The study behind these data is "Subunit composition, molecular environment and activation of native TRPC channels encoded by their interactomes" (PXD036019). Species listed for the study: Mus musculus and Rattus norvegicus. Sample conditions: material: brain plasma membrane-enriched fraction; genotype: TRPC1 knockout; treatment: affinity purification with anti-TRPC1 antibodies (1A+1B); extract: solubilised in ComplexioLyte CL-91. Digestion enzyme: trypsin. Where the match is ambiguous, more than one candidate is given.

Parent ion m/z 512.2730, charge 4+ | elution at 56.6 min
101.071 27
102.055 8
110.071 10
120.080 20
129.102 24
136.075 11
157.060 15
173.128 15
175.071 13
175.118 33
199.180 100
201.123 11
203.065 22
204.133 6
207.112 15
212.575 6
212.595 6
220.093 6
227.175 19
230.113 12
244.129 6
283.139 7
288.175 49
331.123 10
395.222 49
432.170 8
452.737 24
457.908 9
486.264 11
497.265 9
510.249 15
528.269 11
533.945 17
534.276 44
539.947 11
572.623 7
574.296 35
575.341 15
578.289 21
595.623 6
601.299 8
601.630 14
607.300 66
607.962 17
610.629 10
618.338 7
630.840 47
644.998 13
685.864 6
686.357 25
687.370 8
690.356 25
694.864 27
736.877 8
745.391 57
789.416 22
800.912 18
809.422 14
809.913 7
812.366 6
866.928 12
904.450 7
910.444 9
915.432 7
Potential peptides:
1. LLSDQTQLKDDVDMLRR 0.99
Modified residues: none; Calculated mass: 2045.0575 Da; Bonds covered: 14 of 16; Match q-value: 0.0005; Observed mass: 2045.063 Da
Fragment ions:
  101.071 Imm-Q
  173.128 internal LS-CO
  175.071 internal SD-CO
  175.118 y1
  199.180 a2
  201.123 internal LS
  203.065 internal SD
  227.175 b2
  230.113 internal QT
  244.129 internal KD
  288.175 y4²⁺
  331.123 internal SDQ
  395.222 y6²⁺
  432.170 internal SDQT
  452.737 y7²⁺
  497.265 y12³⁺
  510.249 y8²⁺
  539.947 y13³⁺
  574.296 y9²⁺
  575.341 y4
  578.289 y14³⁺
  607.300 y15³⁺
  630.840 y10²⁺
  644.998 y16³⁺
  685.864 y11-H2O²⁺
  686.357 y11-NH3²⁺
  690.356 y5
  694.864 y11²⁺
  736.877 y12-NH3²⁺
  745.391 y12²⁺
  800.912 y13-NH3²⁺
  809.422 y13²⁺
  809.913 y13²⁺ isotope
  866.928 y14²⁺
  904.450 y7
  910.444 y15²⁺